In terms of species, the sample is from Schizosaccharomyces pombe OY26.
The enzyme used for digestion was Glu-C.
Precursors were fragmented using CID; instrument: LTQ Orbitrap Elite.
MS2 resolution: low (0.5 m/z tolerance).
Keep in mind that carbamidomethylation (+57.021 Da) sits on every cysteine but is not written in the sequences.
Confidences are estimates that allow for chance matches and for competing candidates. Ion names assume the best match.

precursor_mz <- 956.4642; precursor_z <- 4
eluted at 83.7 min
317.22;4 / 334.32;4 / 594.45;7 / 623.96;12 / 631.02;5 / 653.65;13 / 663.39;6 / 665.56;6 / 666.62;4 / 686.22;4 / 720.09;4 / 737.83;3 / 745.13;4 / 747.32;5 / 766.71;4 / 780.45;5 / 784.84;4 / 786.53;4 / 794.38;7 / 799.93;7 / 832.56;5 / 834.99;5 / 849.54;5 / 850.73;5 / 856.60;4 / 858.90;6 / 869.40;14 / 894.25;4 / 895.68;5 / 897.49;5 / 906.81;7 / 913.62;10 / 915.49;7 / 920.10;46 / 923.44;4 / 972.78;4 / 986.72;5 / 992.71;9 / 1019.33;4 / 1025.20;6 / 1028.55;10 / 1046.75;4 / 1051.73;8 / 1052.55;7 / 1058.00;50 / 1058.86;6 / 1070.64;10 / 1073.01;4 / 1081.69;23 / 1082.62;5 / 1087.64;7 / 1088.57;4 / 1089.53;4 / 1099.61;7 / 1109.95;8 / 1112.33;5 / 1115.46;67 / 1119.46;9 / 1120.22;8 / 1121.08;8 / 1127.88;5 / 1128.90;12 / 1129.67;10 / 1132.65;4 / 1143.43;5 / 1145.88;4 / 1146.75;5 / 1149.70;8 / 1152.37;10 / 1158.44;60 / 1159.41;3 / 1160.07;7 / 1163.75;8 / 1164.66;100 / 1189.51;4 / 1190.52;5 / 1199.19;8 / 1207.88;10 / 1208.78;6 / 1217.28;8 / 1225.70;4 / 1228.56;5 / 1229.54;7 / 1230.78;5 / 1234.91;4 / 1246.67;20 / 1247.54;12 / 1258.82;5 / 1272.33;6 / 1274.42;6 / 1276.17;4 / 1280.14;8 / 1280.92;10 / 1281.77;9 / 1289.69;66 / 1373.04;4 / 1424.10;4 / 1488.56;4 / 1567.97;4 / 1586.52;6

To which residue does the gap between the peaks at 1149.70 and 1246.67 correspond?
The gap comes to 96.97. The residue that fits is proline (P), residue mass 97.05.

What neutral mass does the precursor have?
3821.828 Da, from (m/z − 1.00728) × 4.

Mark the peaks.
334.32 -> y2; 623.96 -> y11^2; 653.65 -> y5; 849.54 -> y7; 1028.55 -> b19^2; 1058.00 -> b30^3; 1081.69 -> b31^3; 1119.46 -> y20^2; 1128.90 -> b21^2; 1132.65 -> y10-NH3; 1149.70 -> y10; 1207.88 -> b23^2; 1246.67 -> y11; 1247.54 -> y11 iso1; 1258.82 -> b12; 1280.14 -> b24-H2O^2

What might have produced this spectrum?
  VVKPATM[Oxidation]SNNAETQVNQNITVTGYPGDKPVATM[Oxidation]WE (98%)

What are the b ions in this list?
b12, b19, b21, b23, b30 and b31.

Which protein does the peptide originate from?
Glutamyl endopeptidase (sspA, P0C1U8, Staphylococcus aureus), residues 179 to 213.

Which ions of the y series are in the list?
y2, y5, y7, y10, y11 and y20.